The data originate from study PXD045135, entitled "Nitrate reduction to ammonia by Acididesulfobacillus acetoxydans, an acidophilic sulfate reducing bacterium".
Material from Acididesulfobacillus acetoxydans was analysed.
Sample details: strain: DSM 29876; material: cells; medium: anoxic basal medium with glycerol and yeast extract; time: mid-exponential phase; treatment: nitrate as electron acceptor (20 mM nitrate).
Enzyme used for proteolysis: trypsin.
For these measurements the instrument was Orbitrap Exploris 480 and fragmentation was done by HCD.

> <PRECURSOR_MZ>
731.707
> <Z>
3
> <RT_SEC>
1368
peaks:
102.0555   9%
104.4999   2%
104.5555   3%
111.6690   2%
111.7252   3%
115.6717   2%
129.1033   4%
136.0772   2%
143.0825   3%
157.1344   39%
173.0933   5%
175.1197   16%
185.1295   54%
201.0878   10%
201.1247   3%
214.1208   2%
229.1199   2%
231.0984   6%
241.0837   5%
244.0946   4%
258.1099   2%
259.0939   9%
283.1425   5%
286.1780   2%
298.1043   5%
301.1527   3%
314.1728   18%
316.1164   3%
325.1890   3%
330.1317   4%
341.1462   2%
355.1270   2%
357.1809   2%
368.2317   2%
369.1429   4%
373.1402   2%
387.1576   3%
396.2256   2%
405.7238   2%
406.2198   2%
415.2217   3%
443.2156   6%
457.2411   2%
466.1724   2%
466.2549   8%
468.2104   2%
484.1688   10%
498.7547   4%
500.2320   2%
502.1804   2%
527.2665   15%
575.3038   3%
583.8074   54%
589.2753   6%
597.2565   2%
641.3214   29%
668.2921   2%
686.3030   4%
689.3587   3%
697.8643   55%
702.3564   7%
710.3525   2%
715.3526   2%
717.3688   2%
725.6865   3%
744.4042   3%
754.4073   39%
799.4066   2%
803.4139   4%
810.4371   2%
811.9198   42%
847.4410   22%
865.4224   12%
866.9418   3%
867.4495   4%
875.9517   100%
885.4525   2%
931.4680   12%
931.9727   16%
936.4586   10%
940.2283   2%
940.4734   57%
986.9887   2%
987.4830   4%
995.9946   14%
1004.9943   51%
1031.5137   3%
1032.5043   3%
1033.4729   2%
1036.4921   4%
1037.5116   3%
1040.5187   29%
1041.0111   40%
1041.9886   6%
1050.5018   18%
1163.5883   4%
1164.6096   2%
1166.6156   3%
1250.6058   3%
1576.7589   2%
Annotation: {"875.9517": "y17++", "940.4734": "y18++", "697.8643": "y13++", "583.8074": "y11++", "185.1295": "b2", "1004.9943": "y19++", "811.9198": "y15++", "1041.0111": "y20++ 13C", "157.1344": "a2", "754.4073": "y14++", "1040.5187": "y20++", "641.3214": "y12++", "847.4410": "y16++", "314.1728": "b3", "175.1197": "y1", "931.9727": "y18-H2O++ 13C", "527.2665": "y10++", "995.9946": "y19-H2O++", "931.4680": "y18-H2O++", "201.0878": "internal-AE", "259.0939": "internal-EE", "102.0555": "imm. E", "466.2549": "y4", "231.0984": "internal-EE-CO", "443.2156": "b4", "173.0933": "internal-AE-CO", "298.1043": "internal-EEG-H2O", "241.0837": "internal-EE-H2O", "803.4139": "y15-NH3++", "330.1317": "internal-AEE", "686.3030": "b7", "244.0946": "internal-GAD", "867.4495": "y17-H2O++ 13C", "1036.4921": "y10-NH3", "498.7547": "y9++", "415.2217": "a4", "1166.6156": "y11", "866.9418": "y17-H2O++", "316.1164": "internal-EEG", "201.1247": "internal-DI-CO", "1031.5137": "y20-H2O++", "810.4371": "y7", "405.7238": "y7++", "229.1199": "internal-DI", "373.1402": "internal-EGAD", "258.1099": "internal-EGA", "357.1809": "internal-GADI", "286.1780": "a3", "668.2921": "b7-H2O"}
Interpretation: LAEEGADILDIGGESTRPGHR [0.99]
Modifications: none
Formula: C91H149N29O34
Calculated monoisotopic mass: 2192.0822 Da
Share of listed intensity explained: 82%
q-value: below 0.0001
Probably mixed in: AAASINAYLNGENR, 2+, precursor 732.37. Ions: b2 143.0825, b3 214.1208, b4 301.1527, y5 589.2753, y6 702.3564, y7 865.4224, y8 936.4586, y9 1050.5018, y10 1163.5883